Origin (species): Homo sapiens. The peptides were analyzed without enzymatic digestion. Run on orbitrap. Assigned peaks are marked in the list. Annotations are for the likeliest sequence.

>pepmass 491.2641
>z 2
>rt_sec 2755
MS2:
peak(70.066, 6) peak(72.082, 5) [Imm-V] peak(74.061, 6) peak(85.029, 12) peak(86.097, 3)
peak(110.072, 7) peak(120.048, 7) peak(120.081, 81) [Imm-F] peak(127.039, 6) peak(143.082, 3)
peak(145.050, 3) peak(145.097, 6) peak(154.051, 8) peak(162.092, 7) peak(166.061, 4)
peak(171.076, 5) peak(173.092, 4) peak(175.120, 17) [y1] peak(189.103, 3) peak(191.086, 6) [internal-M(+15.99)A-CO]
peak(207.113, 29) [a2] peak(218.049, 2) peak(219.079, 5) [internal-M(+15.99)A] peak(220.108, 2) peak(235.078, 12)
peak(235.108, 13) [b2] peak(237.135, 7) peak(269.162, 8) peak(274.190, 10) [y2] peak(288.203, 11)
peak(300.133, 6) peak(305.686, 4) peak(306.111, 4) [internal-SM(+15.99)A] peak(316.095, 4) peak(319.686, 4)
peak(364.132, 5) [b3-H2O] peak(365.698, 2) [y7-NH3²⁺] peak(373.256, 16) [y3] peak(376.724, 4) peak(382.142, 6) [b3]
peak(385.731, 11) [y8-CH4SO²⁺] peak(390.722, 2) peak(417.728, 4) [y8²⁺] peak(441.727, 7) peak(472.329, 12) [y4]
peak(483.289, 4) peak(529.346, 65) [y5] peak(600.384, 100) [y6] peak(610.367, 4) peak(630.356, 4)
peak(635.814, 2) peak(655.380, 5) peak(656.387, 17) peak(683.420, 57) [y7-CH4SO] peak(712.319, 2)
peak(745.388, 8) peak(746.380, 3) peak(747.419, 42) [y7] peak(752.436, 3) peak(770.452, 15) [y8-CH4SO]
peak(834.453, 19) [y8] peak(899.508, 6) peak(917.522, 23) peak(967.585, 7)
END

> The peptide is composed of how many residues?
9 amino acid residues.

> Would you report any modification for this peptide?
Yes. To be listed: oxidation on M3.

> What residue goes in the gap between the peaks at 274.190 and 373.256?
The match is valine (V): gap 99.066, residue mass 99.068.

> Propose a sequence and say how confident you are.
FSM(+15.99)AGVVVR (99%)